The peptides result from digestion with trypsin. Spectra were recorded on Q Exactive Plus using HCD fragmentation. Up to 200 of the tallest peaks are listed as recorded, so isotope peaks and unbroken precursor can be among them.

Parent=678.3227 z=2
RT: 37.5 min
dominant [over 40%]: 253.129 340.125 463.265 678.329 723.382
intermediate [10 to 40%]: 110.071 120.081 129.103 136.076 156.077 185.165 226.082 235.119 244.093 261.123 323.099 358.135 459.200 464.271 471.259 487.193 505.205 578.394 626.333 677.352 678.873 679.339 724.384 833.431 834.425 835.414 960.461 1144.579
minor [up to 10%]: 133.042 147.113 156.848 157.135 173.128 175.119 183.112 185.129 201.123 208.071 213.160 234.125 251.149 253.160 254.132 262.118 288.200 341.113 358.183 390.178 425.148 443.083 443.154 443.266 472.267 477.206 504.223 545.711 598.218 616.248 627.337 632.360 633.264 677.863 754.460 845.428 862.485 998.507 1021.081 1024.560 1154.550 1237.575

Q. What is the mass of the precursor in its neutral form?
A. The m/z less the proton mass (1.00728), all multiplied by 2, is 1354.631 Da.

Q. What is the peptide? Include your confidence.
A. ENNFQPYPLPH
Reliability: 99%
Next best: none found

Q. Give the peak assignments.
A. y2 = 253.129 | y6 = 723.382 | y4 = 463.265 | b3-H2O = 340.125 | y7-NH3 = 834.425 | y6 isotope = 724.384 | b4-H2O = 487.193 | internal-PYPL = 471.259 | immonium F = 120.081 | immonium H = 110.071 | b2 = 244.093 | b3 = 358.135 | y1 = 156.077 | immonium Y = 136.076 | y2-H2O = 235.119 | b4 = 505.205 | y5 = 626.333 | internal-PY = 261.123 | y4 isotope = 464.271 | b2-H2O = 226.082 | y2 isotope = 254.132 | y8 = 998.507 | internal-NF = 262.118 | a4 = 477.206 | internal-NF-CO = 234.125 | b5 = 633.264 | internal-PYPL isotope = 472.267 | y5 isotope = 627.337 | internal-NFQ = 390.178 | internal-NNFQ = 504.223 | b3-NH3 = 341.113

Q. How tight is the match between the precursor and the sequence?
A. +0.2 ppm, based on a calculated m/z of 678.3226.

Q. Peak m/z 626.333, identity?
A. That peak, m/z 626.333, is y5: the last 5 residues (YPLPH), charge 1+.